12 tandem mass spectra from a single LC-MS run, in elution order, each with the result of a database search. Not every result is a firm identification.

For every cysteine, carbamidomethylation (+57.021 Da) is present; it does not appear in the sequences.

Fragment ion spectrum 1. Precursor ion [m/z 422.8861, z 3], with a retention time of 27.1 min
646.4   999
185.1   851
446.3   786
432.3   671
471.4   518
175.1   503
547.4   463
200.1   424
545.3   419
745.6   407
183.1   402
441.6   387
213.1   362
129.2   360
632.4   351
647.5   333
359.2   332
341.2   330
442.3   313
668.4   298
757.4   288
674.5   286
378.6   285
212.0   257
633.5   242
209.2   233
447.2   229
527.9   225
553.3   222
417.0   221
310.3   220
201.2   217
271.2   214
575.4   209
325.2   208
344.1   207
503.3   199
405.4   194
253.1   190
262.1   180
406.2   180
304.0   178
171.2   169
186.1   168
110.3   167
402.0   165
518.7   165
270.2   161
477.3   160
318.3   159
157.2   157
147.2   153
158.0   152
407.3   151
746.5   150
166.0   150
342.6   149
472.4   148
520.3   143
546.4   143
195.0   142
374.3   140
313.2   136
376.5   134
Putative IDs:
1. DPTAHAEVSAIR	0.99
PTMs: none
Residues whose order the peaks leave open: D1-P2, H5-E7, A10-I11
Identified fragments: y1 at 175.1 | a2 at 185.1 | b2 at 213.1 | y2-H2O at 270.2 | y2-NH3 at 271.2 | y3-H2O at 341.2 | y3 at 359.2 | precursor-H2O 3+ at 417.0 | y8 2+ at 441.6 | y4 at 446.3 | y4 isotope at 447.2 | y9 2+ at 477.3 | y10 2+ at 527.9 | y5 at 545.3 | y5 isotope at 546.4

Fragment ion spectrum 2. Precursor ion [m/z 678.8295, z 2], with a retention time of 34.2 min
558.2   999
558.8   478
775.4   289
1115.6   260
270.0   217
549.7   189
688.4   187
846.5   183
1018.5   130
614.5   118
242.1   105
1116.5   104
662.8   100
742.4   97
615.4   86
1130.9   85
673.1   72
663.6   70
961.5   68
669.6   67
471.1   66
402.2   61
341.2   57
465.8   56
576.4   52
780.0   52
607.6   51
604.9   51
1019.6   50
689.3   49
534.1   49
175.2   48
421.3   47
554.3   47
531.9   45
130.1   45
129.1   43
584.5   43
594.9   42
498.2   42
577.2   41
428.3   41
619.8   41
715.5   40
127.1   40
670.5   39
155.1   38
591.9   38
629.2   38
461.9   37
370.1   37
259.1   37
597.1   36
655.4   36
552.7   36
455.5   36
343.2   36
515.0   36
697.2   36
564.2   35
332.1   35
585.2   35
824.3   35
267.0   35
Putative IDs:
1. GALPGDASGNDNLR	0.99
PTMs: none
Residues whose order the peaks leave open: G1-A2, G9-D11, N12-L13
Identified fragments: b2 at 129.1 | y1 at 175.2 | b3 at 242.1 | y3 at 402.2 | y11 2+ at 558.2 | y6 at 688.4 | y6 isotope at 689.3 | y7 at 775.4 | y8 at 846.5 | y9 at 961.5 | y10 at 1018.5 | y10 isotope at 1019.6 | y11 at 1115.6 | y11 isotope at 1116.5

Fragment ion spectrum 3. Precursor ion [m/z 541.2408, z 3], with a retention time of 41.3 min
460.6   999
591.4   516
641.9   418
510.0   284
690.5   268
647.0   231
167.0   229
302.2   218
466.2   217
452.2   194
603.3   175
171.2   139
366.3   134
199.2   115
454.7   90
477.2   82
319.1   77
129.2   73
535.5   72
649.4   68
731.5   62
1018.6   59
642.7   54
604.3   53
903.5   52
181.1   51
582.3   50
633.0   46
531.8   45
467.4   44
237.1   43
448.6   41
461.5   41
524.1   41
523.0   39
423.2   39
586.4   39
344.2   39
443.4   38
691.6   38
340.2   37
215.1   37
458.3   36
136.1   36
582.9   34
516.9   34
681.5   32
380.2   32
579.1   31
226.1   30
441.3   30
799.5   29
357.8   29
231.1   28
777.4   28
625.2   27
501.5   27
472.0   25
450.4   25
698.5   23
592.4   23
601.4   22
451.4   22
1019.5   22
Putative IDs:
1. (-17.03)-QMPTYDGDKHFGSR	0.99
PTMs: cyclisation to pyroglutamate on the N-terminus
Residues whose order the peaks leave open: Q1-M2, G7-D8, G12-R14
Identified fragments: Y immonium at 136.1 | a2 at 215.1 | b2-NH3 at 226.1 | y3 at 319.1 | b3 at 340.2 | y6 2+ at 366.3 | b4-H2O at 423.2 | b4 at 441.3 | y8 2+ at 452.2 | b12 3+ or y12-H2O 3+ at 454.7 | y12 3+ at 460.6 | y4 at 466.2 | y4 isotope at 467.4 | y9 2+ at 510.0 | y10 2+ at 591.4 | y5 at 603.3 | y11 2+ at 641.9 | y12 2+ at 690.5 | y6 at 731.5 | y8 at 903.5 | y9 at 1018.6

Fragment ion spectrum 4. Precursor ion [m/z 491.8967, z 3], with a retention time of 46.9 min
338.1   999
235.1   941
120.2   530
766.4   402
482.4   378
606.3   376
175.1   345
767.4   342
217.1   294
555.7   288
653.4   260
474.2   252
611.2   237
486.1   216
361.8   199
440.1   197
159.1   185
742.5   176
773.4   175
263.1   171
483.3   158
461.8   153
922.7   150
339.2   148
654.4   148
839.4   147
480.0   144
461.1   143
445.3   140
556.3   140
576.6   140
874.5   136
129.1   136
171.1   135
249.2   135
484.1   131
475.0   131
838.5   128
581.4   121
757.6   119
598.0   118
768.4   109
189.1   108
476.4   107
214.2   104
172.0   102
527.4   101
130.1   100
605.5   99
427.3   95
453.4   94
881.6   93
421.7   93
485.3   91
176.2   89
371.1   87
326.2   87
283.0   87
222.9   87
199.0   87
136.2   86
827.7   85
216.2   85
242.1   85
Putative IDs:
1. DFTGSQAWKDYR	0.99
PTMs: none
Residues whose order the peaks leave open: D1-F2, S5-Q6, A7-W8, K9-D10
Identified fragments: F immonium at 120.2 | Y immonium at 136.2 | W immonium at 159.1 | y1 at 175.1 | a2 at 235.1 | b2 at 263.1 | y2 at 338.1 | precursor-H2O 3+ at 486.1 | y8 2+ at 527.4 | y9 2+ at 555.7 | y4 at 581.4 | y10 2+ at 606.3 | y6 at 838.5

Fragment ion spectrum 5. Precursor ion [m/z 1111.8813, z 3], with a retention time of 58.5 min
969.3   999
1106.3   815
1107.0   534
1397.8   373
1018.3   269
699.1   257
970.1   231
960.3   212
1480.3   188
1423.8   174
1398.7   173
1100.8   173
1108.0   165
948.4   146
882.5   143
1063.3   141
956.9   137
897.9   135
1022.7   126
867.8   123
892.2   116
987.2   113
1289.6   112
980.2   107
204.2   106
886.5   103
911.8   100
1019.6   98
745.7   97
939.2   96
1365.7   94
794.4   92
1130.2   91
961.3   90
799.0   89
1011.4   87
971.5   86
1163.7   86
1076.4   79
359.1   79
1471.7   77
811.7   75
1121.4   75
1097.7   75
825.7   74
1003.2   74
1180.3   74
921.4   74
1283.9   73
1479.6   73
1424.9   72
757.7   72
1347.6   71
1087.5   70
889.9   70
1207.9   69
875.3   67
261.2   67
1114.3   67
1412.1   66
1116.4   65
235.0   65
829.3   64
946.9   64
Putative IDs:
1. GVLGVTDRPNVSIDFNHDPHSSTFHLDQTK	0.90
PTMs: none
Residues whose order the peaks leave open: G1-G4, V5-D14, P19-H20, S22-H25, L26-D27, Q28-T29
Identified fragments: y3-NH3 at 359.1 | y14 2+ at 825.7 | y15 2+ at 882.5 | b17 2+ at 911.8 | y16-H2O 2+ at 946.9 | b18-H2O 2+ or b18-NH3 2+ at 960.3 | b18 2+ at 969.3 | y8-H2O at 971.5 | b27 3+ at 987.2 | y26 3+ at 1003.2 | b29 3+ at 1063.3 | y9 at 1076.4 | y10 at 1163.7 | b25 2+ at 1365.7 | y12 at 1397.8 | y12 isotope at 1398.7 | b14 at 1423.8 | b14 isotope at 1424.9 | b27 2+ at 1479.6

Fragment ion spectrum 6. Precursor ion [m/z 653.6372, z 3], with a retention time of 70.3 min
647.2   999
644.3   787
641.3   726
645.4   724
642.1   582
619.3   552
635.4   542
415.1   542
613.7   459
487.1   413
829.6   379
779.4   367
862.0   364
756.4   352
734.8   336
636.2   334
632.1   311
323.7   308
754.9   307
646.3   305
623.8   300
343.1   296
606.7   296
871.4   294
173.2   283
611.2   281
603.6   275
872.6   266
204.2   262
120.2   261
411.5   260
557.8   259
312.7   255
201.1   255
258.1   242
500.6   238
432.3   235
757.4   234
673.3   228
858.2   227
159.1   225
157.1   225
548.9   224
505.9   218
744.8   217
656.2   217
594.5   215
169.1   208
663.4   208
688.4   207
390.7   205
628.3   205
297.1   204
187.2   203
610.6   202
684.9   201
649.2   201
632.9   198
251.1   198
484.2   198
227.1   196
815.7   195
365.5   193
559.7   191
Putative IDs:
1. LDLM(+15.99)YYGSGNPSTWNPK	0.80
Identified fragments: W immonium at 159.1 | a2 at 201.1 | y5-NH3 at 628.3 | y7 at 829.6

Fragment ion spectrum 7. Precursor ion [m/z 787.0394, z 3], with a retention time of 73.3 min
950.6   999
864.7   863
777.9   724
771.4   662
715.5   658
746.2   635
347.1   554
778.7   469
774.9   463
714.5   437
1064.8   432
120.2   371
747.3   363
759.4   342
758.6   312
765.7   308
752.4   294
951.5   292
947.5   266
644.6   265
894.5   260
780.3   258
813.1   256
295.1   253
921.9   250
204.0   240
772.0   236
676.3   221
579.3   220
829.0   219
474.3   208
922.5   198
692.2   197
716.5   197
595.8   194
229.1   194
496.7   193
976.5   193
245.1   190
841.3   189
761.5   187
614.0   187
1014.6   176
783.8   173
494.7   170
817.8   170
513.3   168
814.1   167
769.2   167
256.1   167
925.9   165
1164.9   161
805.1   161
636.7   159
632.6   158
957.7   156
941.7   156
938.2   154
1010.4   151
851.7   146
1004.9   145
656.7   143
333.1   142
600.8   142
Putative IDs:
1. ACDLGDADIPAAPFADLGERER	0.90
PTMs: only the fixed ones
Residues whose order the peaks leave open: A1-C2, L4-G5, I9-D16, L17-G18, E19-R22
Identified fragments: F immonium at 120.2 | a2 at 204.0 | y4 2+ at 295.1 | b3 at 347.1 | y6 at 759.4 | y14 2+ at 771.4 | y15 2+ at 829.0 | y16 2+ at 864.7 | y17 2+ at 921.9 | b19-H2O 2+ or y18-H2O 2+ at 941.7 | y18 2+ or b19 2+ at 950.6 | b10-H2O at 1010.4 | y20 2+ at 1064.8

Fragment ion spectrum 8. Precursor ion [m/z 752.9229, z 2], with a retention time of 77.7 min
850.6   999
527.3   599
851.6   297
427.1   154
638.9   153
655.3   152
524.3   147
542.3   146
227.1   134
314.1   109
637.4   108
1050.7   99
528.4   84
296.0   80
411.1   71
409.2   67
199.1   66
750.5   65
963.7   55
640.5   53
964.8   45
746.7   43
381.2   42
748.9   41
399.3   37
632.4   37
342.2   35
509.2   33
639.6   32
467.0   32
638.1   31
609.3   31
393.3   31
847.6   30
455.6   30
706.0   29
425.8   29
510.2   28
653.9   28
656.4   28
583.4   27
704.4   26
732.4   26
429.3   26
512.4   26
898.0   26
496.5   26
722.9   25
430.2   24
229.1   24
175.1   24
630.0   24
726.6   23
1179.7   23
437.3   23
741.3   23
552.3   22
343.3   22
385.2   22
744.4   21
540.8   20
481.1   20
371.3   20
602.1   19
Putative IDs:
1. IDPESLPLLPPGTR	0.99
PTMs: none
Residues whose order the peaks leave open: I1-D2, P7-L8, P10-T13
Identified fragments: y1 at 175.1 | b2 at 229.1 | b4-H2O at 437.3 | b5-H2O at 524.3 | y5 at 527.3 | y5 isotope at 528.4 | b5 at 542.3 | b6-H2O at 637.4 | y12 2+ at 638.9 | y6 at 640.5 | b6 at 655.3 | b6 isotope at 656.4 | b8-H2O at 847.6 | y8 at 850.6 | y8 isotope at 851.6 | y9 at 963.7 | y10 at 1050.7 | y11 at 1179.7

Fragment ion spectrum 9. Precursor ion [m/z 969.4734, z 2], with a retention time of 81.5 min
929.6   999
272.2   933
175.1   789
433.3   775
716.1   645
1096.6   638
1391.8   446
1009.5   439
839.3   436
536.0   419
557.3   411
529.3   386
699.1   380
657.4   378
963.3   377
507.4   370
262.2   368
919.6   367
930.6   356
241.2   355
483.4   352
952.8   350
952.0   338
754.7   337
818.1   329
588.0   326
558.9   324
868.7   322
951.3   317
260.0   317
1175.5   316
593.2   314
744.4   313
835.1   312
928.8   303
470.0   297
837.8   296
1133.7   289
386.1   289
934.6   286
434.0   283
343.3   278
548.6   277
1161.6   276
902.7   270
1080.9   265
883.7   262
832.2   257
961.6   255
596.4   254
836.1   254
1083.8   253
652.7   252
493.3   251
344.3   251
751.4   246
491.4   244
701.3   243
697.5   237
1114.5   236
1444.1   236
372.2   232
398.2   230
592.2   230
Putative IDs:
1. FGLDGGESM(+15.99)VPAMEQIIK	0.90
PTMs: oxidation on M9
Residues whose order the peaks leave open: F1-D4, E7-S8, M9-V10, A12-K18
Identified fragments: b4 at 433.3 | y4-H2O at 483.4 | b6-H2O at 529.3 | y7 at 832.2 | y8 at 929.6 | y8 isotope at 930.6 | b10 at 1009.5 | y10 at 1175.5 | y12 at 1391.8

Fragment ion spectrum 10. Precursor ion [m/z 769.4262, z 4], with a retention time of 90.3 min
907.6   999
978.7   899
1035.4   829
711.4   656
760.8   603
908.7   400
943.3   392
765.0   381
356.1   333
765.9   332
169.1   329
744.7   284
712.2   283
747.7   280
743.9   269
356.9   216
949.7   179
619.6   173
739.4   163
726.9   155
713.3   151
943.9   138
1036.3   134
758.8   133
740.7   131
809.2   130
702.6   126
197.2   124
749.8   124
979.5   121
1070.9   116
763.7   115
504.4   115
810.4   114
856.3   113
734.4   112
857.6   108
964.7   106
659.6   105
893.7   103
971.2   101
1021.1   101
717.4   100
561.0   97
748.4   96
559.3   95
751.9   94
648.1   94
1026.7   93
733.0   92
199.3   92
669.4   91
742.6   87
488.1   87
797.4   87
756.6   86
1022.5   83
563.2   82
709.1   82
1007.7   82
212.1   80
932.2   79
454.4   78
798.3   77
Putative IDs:
1. AEEQPHFVAAVSHLVGPDALVPVPGGVLIR	0.90
PTMs: none
Residues whose order the peaks leave open: A1-D18, P22-V23, P24-R30
Identified fragments: y7 2+ at 356.1 | y9 2+ at 454.4 | y7 at 711.4 | y7 isotope at 712.2 | precursor-H2O 4+ at 765.0 | y9 at 907.6 | y9 isotope at 908.7 | b18 2+ at 943.3 | b19 2+ at 978.7 | b20 2+ at 1035.4

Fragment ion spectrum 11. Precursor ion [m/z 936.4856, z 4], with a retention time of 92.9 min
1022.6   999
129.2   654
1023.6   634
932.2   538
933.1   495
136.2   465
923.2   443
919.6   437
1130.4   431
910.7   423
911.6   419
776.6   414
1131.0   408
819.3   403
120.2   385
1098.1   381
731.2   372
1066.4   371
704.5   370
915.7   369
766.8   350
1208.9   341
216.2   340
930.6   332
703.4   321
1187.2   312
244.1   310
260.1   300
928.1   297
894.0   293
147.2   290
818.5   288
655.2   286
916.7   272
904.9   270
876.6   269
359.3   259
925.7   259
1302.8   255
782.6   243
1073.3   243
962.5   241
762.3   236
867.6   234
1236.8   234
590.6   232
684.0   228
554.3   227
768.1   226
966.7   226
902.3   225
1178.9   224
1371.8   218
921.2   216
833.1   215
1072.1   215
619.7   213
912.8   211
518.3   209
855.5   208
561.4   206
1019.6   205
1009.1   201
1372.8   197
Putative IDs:
1. GVSKPVSFDATFNQAGVNPVDKIYSVGFDGWTVIK	0.99
PTMs: none
Residues whose order the peaks leave open: G1-S3, K4-S7, F8-A10, T11-F12, N13-A15, G16-V17, P19-D21, G27-F28, G30-T32
Identified fragments: F immonium at 120.2 | a2 or y1-H2O at 129.2 | Y immonium at 136.2 | y1 at 147.2 | a3 at 216.2 | b3 at 244.1 | y2 at 260.1 | y3 at 359.3 | y10 2+ at 561.4 | b7 at 655.2 | y6 at 703.4 | y7 at 818.5 | b18 2+ at 910.7 | y25 3+ at 919.6 | precursor-H2O 4+ at 932.2 | y17 2+ at 962.5 | y18 2+ at 1019.6 | y9 at 1022.6 | y9 isotope at 1023.6 | b21 2+ at 1066.4 | y20 2+ at 1098.1 | b22 2+ at 1130.4 | y11 at 1208.9 | b12 at 1236.8 | b25-H2O 2+ at 1302.8 | y12 at 1371.8 | y12 isotope at 1372.8

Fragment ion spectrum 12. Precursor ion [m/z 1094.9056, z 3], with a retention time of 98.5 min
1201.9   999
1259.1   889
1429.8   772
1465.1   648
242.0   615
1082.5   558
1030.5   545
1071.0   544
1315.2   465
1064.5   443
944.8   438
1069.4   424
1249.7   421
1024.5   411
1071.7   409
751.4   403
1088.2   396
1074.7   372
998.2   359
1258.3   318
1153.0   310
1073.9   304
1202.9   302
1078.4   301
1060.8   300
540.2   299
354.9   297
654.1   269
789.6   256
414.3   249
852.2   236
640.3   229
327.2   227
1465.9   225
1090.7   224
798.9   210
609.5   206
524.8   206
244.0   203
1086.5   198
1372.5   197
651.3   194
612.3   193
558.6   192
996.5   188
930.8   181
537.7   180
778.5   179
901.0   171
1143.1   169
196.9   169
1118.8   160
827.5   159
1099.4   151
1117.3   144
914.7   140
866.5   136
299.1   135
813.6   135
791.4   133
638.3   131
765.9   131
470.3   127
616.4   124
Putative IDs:
1. AGLLANDIITQIDEDQVQGLTLNQAVDKMR	0.90
PTMs: none
Residues whose order the peaks leave open: A1-L3, A5-N6, T10-I12, D13-G19, L20-T21, L22-R30
Identified fragments: b3 at 242.0 | a4 at 327.2 | y9 2+ at 537.7 | b6 at 540.2 | b7-NH3 at 638.3 | b8-NH3 at 751.4 | b19 2+ at 998.2 | y18 2+ at 1030.5 | y9 at 1074.7 | y21 2+ at 1201.9 | y22 2+ at 1258.3 | y23 2+ at 1315.2 | y24 2+ at 1372.5 | y26 2+ at 1465.1

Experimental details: Organism(s): Methylorubrum extorquens PA1. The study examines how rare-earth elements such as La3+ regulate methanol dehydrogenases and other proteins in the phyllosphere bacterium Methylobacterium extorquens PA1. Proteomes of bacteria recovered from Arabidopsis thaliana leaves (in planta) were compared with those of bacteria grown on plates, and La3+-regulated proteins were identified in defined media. The sample: strain: PA1; material: bacterial cells; setting: in planta (Arabidopsis thaliana phyllosphere). The enzyme used for digestion was trypsin. The mass spectrometer used was Orbitrap Fusion, with HCD as the fragmentation method. Fragment m/z values are accurate only to about 0.5.